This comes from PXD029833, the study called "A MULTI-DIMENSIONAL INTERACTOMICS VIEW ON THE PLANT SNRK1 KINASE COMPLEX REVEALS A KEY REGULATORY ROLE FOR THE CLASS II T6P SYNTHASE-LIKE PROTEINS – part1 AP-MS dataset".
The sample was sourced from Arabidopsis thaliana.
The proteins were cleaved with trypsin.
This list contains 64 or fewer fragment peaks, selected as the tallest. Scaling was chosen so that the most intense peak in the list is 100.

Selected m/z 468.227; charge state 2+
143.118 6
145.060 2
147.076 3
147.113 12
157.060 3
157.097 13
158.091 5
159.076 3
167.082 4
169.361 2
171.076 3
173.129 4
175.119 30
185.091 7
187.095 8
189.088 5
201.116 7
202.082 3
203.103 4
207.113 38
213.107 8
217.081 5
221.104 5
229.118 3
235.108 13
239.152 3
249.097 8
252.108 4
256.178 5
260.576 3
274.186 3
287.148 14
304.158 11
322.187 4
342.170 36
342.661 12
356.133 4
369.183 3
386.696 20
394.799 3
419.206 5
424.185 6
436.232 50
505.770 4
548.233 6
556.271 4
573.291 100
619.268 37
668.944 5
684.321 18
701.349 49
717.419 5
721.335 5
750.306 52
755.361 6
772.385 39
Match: YAQHNFR - near certain, 99%
PTMs: none
Formula: C42H58N14O11
Intensity explained: 57%
Matched peaks: 573.291: y4; 436.232: y3; 701.349: y5; 772.385: y6; 207.113: a2; 175.119: y1; 386.696: y6^2; 684.321: y5-17; 287.148: y4^2; 235.108: b2; 342.661: y5-17^2; 755.361: y6-17; 419.206: y3-17; 158.091: y1-17; 252.108: int. HN; 322.187: y2